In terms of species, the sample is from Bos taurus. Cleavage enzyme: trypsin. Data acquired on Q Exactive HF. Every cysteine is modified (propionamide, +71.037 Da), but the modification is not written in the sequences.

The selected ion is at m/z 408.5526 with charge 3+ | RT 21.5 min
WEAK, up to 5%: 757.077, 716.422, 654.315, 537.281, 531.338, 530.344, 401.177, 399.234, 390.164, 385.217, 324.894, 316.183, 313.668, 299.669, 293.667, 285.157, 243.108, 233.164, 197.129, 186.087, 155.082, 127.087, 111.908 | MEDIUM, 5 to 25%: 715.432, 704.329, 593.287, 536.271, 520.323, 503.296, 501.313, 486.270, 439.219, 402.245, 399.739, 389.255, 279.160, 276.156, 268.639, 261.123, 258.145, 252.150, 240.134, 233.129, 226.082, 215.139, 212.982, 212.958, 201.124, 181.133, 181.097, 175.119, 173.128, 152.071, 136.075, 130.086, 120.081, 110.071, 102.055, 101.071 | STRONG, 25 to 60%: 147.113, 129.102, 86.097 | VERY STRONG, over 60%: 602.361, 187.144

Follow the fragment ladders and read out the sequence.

For the precursor at m/z 408.5526 in charge state 3+, the neutral mass is 1222.636 Da.

Beginning at water plus a proton (19.018), read the y ions from the C-terminus:
y1 147.113: +128.095 = K
y2 276.156: +129.043 = E
y3 439.219: +163.063 = Y
y4 536.271: +97.052 = P
y5 593.287: +57.016 = G
Beyond the last y ion, up to the whole peptide (MH+): 630.36 = an unread stretch

Here is the b series, read from the N-terminus and starting from a proton (1.007):
b ion 389.255: +388.248 = an unread stretch
b ion 503.296: +114.041 = N

Between the cleavages of b 503.296 and y 593.287, by the precursor mass: 128.07 = Q

From these steps alone: [gap 388.248]NQGPYEK.

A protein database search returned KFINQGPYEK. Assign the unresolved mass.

- KFI: calculated 388.247, observed 388.248
Calculated mass 1222.635 Da; observed 1222.636 Da.

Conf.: firm
Fragment matches: Imm-L/I (86.097); y1-H2O (129.102); y1 (147.113); y4 (536.271); Imm-Q (101.071); y1-NH3 (130.086); y3 (439.219); y5 (593.287); b4-NH3 (486.270); b3 (389.255); Imm-Y (136.075); y2-H2O (258.145); y4 2+ (268.639); Imm-F (120.081); y2 (276.156); b4 (503.296); y6-NH3 (704.329); Imm-E (102.055); b4 2+ (252.150); b5 2+ (316.183); internal PYE (390.164)